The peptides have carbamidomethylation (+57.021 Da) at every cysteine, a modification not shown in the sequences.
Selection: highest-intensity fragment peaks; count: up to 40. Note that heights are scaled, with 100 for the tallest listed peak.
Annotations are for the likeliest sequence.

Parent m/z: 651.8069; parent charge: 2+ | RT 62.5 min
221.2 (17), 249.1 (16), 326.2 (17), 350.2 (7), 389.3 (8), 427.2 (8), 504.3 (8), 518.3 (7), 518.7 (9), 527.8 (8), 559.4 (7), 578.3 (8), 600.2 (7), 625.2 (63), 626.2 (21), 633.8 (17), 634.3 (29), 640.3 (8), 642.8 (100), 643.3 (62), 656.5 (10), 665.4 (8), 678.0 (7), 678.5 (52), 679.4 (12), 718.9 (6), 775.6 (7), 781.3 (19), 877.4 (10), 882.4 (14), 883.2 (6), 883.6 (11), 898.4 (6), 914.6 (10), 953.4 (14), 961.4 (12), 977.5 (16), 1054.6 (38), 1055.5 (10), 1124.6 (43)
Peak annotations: {"y_2 +FC": 326.2, "y_3 +T": 427.2, "y_5 +PT": 625.2, "y_6 +R": 781.3, "y_7 +T": 882.4, "y_8 +A": 953.4, "y_9 +T": 1054.6, "y_9(2+)": 527.8, "b_2 +TF": 249.1, "b_3 +T": 350.2, "b_6 +ATR": 678.5, "b_7 +P": 775.6, "b_9 +TT": 977.5, "b_10 +F": 1124.6, "b_5-H2O": 504.3, "a_2": 221.2, "prec-H2O(2+)": 642.8, "y_5 isotope": 626.2, "b_6 isotope": 679.4, "y_7 isotope": 883.2, "y_9 isotope": 1055.5}
Best match: TFTATRPTTFC
Est. probability: 0.99
Theoretical neutral mass: 1301.6074 Da
Error: -6.3 ppm
Bond coverage: 9 of 10
From protein: 60S ribosomal protein L18a (AB1Y20_003083, A0AB34JCL2)
Protein positions: 185-195
Precursor neutral mass: 1301.599 Da

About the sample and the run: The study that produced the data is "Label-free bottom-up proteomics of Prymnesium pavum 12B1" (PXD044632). The material is from Prymnesium parvum. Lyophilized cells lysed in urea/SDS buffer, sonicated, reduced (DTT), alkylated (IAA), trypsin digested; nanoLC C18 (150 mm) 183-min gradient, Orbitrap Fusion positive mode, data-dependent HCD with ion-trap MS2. Peptides were generated by digestion with trypsin. Peptides were fragmented with CID and the spectra were recorded on Orbitrap Fusion. Fragment masses are of low resolution, good to about 0.5 m/z.